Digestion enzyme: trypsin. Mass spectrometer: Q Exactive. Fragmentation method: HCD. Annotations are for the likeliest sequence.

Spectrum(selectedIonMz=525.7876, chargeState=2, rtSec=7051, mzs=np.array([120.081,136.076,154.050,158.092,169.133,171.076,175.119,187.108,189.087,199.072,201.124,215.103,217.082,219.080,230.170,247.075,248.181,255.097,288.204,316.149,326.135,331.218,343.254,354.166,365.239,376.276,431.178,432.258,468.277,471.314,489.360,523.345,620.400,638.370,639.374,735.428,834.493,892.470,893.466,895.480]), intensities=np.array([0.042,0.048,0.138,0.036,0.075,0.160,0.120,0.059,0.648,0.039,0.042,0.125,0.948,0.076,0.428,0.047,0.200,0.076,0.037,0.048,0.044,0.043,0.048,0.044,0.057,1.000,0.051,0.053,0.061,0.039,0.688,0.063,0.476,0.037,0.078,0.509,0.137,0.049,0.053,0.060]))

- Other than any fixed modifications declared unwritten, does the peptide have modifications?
  Yes. On the peptide: a TMT 6/10/11-plex tag on K7.

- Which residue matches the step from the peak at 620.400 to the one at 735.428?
  The two peaks differ by 115.028; this matches aspartate (D), residue mass 115.027.

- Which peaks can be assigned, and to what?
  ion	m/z
y1 +K(tmt)	376.28
y2 +L	489.36
y3 +M	620.40
y4 +D	735.43
y5 +V	834.49
b2 +SE	217.08
b3 +V	316.15
b4 +D	431.18
b2-H2O	199.07
a2	189.09
int(VD-CO)	187.11
int(VD)	215.10
int(DM-CO)	219.08
int(DM)	247.08
whole tag	230.17

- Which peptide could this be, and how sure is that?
  SEVDMLK(tmt)
Confidence: secure
Not ruled out: none found

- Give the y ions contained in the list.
  y1, y2, y3, y4 and y5.